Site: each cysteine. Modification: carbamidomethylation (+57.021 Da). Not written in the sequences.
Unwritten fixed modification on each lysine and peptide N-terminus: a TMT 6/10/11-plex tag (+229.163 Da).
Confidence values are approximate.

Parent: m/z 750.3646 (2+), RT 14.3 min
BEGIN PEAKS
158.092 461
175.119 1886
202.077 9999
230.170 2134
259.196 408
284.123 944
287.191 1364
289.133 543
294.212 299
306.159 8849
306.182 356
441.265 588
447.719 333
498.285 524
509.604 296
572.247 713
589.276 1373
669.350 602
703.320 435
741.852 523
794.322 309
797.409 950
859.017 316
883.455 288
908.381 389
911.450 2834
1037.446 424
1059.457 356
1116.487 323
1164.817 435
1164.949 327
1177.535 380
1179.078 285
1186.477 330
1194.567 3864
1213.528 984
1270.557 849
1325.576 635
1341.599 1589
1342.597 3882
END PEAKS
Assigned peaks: y1 +R (175.119), y2 +M (306.159), y5 +PAD (589.276), y6 +N (703.320), y10 (1059.457), y11 +G (1116.487), y12 +P (1213.528), b1 +G (287.191), b3 +PG (441.265), b4 +G (498.285), b6 +GN (669.350), b7 +Q (797.409), b8 +N (911.450), b11 +PAD (1194.567), y1-NH3 (158.092), y2-NH3 (289.133), y5-NH3 (572.247), b11-NH3 (1177.535), a1 (259.196), a8 (883.455), precursor-NH3++ (741.852), int PAD (284.123), whole tag (230.170)
What it could be:
  GPGGGNQNPADMR - 99%
Mods: only the fixed ones
Chemical formula: C57[13C]4H99N20[15N]O21S
Intensity explained: 60%
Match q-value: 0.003
Observed mass: 1498.715 Da

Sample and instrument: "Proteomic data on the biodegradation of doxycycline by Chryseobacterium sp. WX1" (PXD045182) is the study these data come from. The analysed material came from Chryseobacterium sp. P567. Recorded for this sample: strain: WX1; material: cells; time: 24 h; medium: doxycycline degradation medium. Proteins were cut into peptides with trypsin. Spectra were acquired by HCD fragmentation; the instrument was Orbitrap Exploris 480.